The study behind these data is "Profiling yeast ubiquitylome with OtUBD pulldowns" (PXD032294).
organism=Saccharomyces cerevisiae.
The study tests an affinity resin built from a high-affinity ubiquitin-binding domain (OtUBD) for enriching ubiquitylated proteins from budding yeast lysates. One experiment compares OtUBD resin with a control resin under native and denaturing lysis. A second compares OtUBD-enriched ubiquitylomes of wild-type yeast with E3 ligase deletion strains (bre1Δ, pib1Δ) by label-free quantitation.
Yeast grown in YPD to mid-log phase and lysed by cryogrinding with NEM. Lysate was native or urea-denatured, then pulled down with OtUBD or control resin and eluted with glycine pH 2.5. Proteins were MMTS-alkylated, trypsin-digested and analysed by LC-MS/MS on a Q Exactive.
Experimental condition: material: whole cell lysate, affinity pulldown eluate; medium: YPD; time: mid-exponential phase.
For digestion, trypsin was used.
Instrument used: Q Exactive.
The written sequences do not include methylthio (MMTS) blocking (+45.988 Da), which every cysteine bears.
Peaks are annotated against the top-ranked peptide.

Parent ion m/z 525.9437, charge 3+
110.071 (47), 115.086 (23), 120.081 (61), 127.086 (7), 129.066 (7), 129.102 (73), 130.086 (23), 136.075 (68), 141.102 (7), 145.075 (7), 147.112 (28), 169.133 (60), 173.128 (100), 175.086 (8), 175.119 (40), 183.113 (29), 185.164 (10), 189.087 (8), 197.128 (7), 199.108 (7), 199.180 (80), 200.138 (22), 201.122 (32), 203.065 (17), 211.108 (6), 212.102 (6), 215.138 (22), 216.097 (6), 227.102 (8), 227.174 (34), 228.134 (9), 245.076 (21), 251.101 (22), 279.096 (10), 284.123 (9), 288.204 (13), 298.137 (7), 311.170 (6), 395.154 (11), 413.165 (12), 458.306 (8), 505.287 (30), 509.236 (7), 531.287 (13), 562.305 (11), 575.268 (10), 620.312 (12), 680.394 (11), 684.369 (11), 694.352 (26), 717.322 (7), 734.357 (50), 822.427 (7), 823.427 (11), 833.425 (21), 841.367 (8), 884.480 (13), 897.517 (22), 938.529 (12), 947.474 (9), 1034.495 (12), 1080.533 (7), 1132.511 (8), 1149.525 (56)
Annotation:
175.119: y1
505.287: y3
620.312: y4
734.357: y5
833.425: y6
947.474: y7
1034.495: y8
1149.525: y9
575.268: y9²⁺
227.174: b2
717.322: y5-NH3
509.236: y8-NH3²⁺
1132.511: y9-NH3
199.180: a2
Shortlist:
  ILTVDSNVNDW(ox)KR | likely